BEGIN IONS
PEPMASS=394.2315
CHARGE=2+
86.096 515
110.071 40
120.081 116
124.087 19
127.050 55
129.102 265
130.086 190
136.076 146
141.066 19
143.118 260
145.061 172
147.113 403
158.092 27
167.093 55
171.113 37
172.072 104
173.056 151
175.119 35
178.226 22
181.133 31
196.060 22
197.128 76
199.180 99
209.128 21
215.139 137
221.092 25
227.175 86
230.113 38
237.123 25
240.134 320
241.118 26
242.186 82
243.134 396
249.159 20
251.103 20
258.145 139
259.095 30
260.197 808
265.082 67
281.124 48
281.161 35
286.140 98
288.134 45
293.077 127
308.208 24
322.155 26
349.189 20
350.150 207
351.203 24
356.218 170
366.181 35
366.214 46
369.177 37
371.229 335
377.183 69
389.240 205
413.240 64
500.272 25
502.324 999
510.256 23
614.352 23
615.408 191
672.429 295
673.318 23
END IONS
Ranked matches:
1. N(+0.98)GILEIK - firm
Modifications: deamidation on N1 | Precursor error: -0.3 ppm | Bond coverage: 6 of 6 | Residues whose order the peaks leave open: none
Interpreted peaks: y1 147.113 | y2 260.197 | y3 389.240 | y4 502.324 | y5 615.408 | y5²⁺ 308.208 | y6 672.429 | b2 173.056 | b3 286.140 | y1-H2O 129.102 | y1-NH3 130.086 | y2-H2O 242.186 | y3-H2O 371.229 | b5-H2O 510.256 | a2 145.061 | a3 258.145 | internal GI-CO 143.118 | internal GI 171.113 | internal IL-CO 199.180 | internal LE-CO 215.139 | internal IL 227.175 | internal LE 243.134 | internal ILE 356.218 | internal GILE 413.240 | Imm-L/I 86.096

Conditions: The sample was obtained from Plasmodium berghei anka. The study examines the role of the SKP1/Cullin1/FBXO1 E3 ubiquitin ligase complex across Plasmodium berghei development. These runs are anti-HA co-immunoprecipitations of HA-tagged complex components (for example RBX1, SKP1, FBXO1, FBXL2, CDPK1) from purified gametocytes or ookinetes, compared with untagged wild-type controls, to identify interacting proteins. Sample conditions: strain: ANKA; extract: anti-HA co-immunoprecipitation.